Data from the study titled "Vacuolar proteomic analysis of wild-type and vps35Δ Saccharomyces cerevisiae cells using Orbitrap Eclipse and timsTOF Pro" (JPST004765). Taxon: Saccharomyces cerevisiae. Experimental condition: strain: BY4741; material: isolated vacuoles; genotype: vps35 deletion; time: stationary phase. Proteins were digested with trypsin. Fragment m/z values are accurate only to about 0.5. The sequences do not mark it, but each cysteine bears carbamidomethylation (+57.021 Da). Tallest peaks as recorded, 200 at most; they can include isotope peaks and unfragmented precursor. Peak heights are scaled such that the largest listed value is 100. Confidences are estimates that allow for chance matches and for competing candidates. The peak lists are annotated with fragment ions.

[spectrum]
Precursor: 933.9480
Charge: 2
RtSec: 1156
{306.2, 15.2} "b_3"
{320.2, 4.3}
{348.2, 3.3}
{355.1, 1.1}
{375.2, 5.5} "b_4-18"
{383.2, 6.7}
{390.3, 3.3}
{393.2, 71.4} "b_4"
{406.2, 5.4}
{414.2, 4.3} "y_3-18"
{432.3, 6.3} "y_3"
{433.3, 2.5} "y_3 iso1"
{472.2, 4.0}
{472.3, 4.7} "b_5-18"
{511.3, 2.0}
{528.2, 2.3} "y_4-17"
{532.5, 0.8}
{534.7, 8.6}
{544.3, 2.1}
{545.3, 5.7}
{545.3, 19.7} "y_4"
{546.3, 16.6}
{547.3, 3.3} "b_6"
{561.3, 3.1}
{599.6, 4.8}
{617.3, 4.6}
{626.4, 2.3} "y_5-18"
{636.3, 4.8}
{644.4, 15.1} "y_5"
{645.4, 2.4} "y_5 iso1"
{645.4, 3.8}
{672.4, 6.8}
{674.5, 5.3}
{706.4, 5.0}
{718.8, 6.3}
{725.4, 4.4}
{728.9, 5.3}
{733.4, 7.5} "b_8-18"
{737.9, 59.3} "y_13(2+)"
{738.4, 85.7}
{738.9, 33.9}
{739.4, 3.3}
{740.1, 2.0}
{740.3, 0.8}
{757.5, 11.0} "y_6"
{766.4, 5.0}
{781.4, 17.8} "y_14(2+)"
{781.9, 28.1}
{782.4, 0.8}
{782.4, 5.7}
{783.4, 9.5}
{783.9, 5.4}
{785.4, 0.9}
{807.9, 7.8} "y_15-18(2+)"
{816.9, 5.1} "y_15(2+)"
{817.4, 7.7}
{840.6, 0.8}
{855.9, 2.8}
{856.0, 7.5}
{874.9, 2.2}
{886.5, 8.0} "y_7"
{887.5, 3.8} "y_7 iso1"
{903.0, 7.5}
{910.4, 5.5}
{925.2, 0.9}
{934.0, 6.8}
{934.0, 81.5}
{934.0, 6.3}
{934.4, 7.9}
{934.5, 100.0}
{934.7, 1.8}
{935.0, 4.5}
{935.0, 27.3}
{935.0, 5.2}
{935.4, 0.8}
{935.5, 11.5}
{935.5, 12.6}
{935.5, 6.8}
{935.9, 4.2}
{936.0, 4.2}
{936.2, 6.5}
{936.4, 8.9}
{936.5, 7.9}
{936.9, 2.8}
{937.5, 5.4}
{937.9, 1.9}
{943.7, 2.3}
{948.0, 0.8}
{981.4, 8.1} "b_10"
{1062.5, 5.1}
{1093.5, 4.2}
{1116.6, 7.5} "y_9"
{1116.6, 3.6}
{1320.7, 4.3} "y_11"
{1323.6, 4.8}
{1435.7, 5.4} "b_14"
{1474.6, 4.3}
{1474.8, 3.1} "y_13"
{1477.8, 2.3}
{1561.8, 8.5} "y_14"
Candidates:
* SFASPGGFDDEIVLQER (prob. 0.99)
Molecular formula: C82H123N21O29 | Calculated mass: 1865.8796 Da | Mass error: +1.0 ppm | Explained intensity: 32% | Bonds covered: 10 of 16 | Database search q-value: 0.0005 | Protein: Protein SSH4 (SSH4, P32343) | Protein positions: 109-125 | Specificity: one end was not made by the enzyme | Order not fixed by the main ion series: S1-F2, P5-G6, G7-F8, Q15-R17